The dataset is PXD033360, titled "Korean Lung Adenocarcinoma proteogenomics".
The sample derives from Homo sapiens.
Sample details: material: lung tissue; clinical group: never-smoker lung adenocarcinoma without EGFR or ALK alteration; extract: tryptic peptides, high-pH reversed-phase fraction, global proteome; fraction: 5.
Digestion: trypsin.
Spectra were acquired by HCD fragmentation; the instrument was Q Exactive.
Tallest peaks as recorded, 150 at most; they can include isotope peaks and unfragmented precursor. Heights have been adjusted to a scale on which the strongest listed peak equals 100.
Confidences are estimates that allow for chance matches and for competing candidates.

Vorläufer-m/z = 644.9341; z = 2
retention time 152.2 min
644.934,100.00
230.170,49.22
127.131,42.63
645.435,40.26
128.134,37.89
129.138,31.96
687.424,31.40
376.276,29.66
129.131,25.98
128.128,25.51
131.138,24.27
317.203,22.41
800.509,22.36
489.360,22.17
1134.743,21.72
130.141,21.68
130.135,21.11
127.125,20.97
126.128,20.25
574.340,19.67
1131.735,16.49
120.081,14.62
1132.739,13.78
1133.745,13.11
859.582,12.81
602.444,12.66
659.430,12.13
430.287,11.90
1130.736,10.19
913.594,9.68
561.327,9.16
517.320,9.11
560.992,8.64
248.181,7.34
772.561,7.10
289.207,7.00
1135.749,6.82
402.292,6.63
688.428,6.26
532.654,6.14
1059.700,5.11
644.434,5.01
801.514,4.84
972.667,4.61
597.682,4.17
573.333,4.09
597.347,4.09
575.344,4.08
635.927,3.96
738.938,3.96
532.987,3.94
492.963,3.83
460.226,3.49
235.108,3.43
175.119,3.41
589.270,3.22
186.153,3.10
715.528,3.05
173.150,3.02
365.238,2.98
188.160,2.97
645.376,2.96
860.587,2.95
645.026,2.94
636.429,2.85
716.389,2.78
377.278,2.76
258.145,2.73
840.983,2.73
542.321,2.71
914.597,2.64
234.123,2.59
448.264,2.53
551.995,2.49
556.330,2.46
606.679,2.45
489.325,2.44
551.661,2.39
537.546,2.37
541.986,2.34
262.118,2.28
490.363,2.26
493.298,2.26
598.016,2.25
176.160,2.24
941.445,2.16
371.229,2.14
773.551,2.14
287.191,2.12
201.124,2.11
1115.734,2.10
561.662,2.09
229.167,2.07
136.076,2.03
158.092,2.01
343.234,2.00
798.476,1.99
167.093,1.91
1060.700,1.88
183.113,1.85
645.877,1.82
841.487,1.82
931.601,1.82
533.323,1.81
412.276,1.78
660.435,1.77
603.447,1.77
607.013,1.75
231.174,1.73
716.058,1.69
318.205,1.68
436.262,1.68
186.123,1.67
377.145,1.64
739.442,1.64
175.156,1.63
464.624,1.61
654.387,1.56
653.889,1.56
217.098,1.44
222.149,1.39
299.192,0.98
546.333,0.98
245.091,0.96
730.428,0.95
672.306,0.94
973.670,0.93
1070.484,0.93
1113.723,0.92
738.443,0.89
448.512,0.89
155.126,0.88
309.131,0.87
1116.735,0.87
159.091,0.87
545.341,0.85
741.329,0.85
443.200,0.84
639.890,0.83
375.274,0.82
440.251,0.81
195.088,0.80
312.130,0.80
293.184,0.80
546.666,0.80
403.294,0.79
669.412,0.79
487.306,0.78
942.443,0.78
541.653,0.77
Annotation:
376.276 → y1
489.360 → y2
602.444 → y3
715.528 → y4
859.582 → y6
972.667 → y7
317.203 → b1
430.287 → b2
517.320 → b3
574.340 → b4
687.424 → b5
800.509 → b6
913.594 → b7
412.276 → b2-H2O
556.330 → b4-H2O
669.412 → b5-H2O
289.207 → a1
402.292 → a2
489.325 → a3
659.430 → a5
635.927 → precursor-H2O^2
644.934 → precursor^2
183.113 → int(LS-H2O)
201.124 → int(LS)
258.145 → int(LSG)
371.229 → int(LSGL)
230.170 → intact tag
126.128 → tag reporter
127.125 → tag reporter
127.131 → tag reporter
128.128 → tag reporter
128.134 → tag reporter
129.131 → tag reporter
129.138 → tag reporter
130.135 → tag reporter
130.141 → tag reporter
131.138 → tag reporter
231.174 → intact tag iso1
318.205 → b1 iso1
377.278 → y1 iso1
403.294 → a2 iso1
490.363 → y2 iso1
575.344 → b4 iso1
603.447 → y3 iso1
636.429 → precursor-H2O^2 iso1
645.435 → precursor^2 iso1
660.435 → a5 iso1
688.428 → b5 iso1
801.514 → b6 iso1
860.587 → y6 iso1
914.597 → b7 iso1
973.670 → y7 iso1
Best candidate: [TMT6plex]-SLSGLILK[TMT6plex]
How sure: confident
Modified residues: a TMT 6/10/11-plex tag on the N-terminus and a TMT 6/10/11-plex tag on K8
Error: +0.4 ppm
Share of listed intensity explained: 71%
Cleavages seen: 7 of 7